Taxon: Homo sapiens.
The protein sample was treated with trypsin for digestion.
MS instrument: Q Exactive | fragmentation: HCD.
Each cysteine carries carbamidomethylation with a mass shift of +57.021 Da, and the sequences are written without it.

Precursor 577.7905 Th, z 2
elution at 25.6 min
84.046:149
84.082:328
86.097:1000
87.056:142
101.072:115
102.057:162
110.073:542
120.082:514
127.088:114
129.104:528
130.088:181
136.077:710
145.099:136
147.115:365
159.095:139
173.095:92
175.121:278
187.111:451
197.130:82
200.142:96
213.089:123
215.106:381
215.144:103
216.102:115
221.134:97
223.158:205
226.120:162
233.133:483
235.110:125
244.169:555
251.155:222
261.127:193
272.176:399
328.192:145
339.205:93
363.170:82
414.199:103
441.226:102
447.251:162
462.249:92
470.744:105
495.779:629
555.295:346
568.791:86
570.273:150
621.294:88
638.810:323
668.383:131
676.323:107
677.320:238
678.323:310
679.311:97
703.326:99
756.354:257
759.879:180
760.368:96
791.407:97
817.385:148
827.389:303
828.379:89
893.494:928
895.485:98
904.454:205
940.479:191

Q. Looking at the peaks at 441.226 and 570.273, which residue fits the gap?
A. The difference is 129.047, which corresponds to glutamate (E), residue mass 129.043.

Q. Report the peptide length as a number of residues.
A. Length: 9 residues.

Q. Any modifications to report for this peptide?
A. No, there is none to report.

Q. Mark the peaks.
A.
imm. L/I	86.097
imm. H	110.073
a2	187.111
b2	215.106
y6	827.389
y1	175.121
y5	756.354
y7	940.479
imm. E	102.057
y4	570.273
imm. E-H2O	84.046
b3	328.192
imm. W	159.095
y7 2+	470.744
y6 2+	414.199
y3	441.226
prec-H2O 2+	568.791

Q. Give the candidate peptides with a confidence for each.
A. DVLAWEHER, probability 0.99

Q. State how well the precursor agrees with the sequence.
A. The m/z should be 577.7831 in theory, so the error is +12.8 ppm.

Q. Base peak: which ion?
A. m/z 86.097 = imm. L/I; the immonium ion of leucine or isoleucine.

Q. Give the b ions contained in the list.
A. b2 and b3.

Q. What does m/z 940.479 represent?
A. The identity of the m/z 940.479 peak is y7: the last 7 residues (LAWEHER), charge 1+.